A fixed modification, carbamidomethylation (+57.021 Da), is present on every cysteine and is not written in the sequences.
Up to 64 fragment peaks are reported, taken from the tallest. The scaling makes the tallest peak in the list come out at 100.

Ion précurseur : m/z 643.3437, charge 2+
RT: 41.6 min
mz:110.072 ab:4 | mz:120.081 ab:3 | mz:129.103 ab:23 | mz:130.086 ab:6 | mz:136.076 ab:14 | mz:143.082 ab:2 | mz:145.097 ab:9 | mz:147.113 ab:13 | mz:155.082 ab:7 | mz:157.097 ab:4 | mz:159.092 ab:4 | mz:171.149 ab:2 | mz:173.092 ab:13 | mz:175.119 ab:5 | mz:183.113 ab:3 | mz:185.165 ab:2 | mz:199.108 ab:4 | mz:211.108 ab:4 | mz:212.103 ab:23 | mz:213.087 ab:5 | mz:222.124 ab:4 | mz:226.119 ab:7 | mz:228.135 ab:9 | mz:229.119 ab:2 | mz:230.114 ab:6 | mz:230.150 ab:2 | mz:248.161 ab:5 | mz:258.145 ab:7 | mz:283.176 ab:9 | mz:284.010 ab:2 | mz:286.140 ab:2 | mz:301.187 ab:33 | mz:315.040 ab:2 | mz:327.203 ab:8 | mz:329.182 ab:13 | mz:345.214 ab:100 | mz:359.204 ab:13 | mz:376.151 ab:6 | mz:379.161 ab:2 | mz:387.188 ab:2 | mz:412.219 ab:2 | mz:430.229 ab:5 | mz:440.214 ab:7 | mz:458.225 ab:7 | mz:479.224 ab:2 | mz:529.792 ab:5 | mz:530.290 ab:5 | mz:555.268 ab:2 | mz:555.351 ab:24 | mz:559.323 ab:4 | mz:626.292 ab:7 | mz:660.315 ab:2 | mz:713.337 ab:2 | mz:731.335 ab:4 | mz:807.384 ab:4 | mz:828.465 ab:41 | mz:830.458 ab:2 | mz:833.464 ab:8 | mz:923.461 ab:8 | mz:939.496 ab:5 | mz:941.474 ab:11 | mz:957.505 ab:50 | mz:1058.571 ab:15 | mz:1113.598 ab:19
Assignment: ATGVQ(+0.98)WSPIPTK [firm, 99%]
Modifications: deamidation on Q5
Molecular formula: C59H92N14O18
Mass error: +1.1 ppm
Neutral mass: 1284.673 Da
Peak annotations: 129.103 -> y1-H2O, 130.086 -> y1-NH3, 145.097 -> a2, 147.113 -> y1, 155.082 -> b2-H2O, 157.097 -> int. GV, 159.092 -> immonium W, 173.092 -> b2, 199.108 -> int. PT, 212.103 -> b3-H2O, 229.119 -> int. VQ(+0.98), 230.114 -> b3, 230.150 -> y2-H2O, 248.161 -> y2, 258.145 -> int. TGV, 286.140 -> int. GVQ(+0.98), 301.187 -> a4, 327.203 -> y3-H2O, 329.182 -> b4, 345.214 -> y3, 387.188 -> int. TGVQ(+0.98), 430.229 -> a5, 440.214 -> b5-H2O, 458.225 -> b5, 555.351 -> y5, 626.292 -> b6-H2O, 731.335 -> b7, 828.465 -> y7, 923.461 -> b9-H2O, 939.496 -> y8-H2O, 941.474 -> b9, 957.505 -> y8, 1113.598 -> y10

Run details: The specimen is from Homo sapiens. Fragmented by HCD.